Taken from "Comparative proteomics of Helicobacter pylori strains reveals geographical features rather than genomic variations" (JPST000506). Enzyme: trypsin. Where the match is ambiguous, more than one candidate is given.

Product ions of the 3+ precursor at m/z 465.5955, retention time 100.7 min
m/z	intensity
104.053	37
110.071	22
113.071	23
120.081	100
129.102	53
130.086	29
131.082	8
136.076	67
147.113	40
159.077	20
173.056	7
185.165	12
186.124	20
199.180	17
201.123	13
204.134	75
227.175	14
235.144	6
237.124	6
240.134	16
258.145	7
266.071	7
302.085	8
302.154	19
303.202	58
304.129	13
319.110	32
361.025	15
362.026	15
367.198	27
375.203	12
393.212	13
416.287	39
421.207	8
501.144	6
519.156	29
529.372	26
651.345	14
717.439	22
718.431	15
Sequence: VGTYVSAGMILVGK (99%)
Modifications: none
Monoisotopic mass: 1393.7639 Da
Precursor mass error: +0.5 ppm
Share of listed intensity explained: 61%
Bond coverage: 8 of 13
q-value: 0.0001
Source protein: Bifunctional DNA-directed RNA polymerase subunit beta-beta' (rpoBC, O25806)
Neutral mass: 1393.765 Da
Residues whose order the peaks leave open: V1-T3, V5-A7, G8-M9
Interpreted peaks:
104.05	immonium M
129.10	a2
130.09	y1-NH3
131.08	int GT-CO
136.08	immonium Y
147.11	y1
159.08	int GT
186.12	y2-H2O
199.18	int IL-CO
204.13	y2
227.18	int IL
240.13	b3-H2O
258.15	b3
302.15	int GMI
303.20	y3
393.21	a4
416.29	y4
421.21	b4
529.37	y5
717.44	y7